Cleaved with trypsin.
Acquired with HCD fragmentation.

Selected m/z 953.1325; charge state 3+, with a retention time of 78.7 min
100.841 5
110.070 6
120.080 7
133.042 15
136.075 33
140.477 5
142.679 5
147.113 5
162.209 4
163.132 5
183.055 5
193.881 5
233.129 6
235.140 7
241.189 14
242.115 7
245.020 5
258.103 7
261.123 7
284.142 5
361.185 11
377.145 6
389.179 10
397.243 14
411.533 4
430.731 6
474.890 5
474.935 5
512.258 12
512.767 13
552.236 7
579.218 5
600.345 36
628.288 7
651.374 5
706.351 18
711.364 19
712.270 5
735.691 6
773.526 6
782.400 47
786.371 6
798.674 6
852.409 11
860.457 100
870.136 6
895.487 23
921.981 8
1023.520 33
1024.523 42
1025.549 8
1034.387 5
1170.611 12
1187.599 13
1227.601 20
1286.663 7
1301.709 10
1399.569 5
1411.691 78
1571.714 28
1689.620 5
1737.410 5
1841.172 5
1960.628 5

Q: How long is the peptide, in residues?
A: 24 residues.

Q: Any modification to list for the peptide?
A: Yes, record acetylation on the N-terminus and carbamidomethylation on C12.

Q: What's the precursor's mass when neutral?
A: Mass (neutral) 2856.376 Da, computed as (m/z − 1.00728) × 3.

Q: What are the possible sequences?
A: [+42.0106]-LLQEGQALEYVC[+57.0215]PSGFYPYPVQTR
Probability: 0.99

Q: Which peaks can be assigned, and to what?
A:
120.08  Imm-F
133.04  Imm-C(cam)
136.08  Imm-Y
233.13  internal-YP-CO
241.19  a2
242.12  internal-PSG
261.12  internal-YP
389.18  internal-PSGF
397.24  b3
430.73  y7 2+
512.26  y8 2+
600.35  y5
706.35  y12 2+
711.36  b6
782.40  b7
786.37  y13 2+
860.46  y7
895.49  b8
1023.52  y8
1024.52  b9
1187.60  b10
1227.60  y10
1286.66  b11
1411.69  y12
1571.71  y13

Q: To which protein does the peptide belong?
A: Complement factor B (CFB, P00751), residues 51 to 74.

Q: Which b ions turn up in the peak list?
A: b3, b6, b7, b8, b9, b10 and b11.

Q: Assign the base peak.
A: m/z 860.457 = y7; the last 7 residues (PYPVQTR), charge 1+.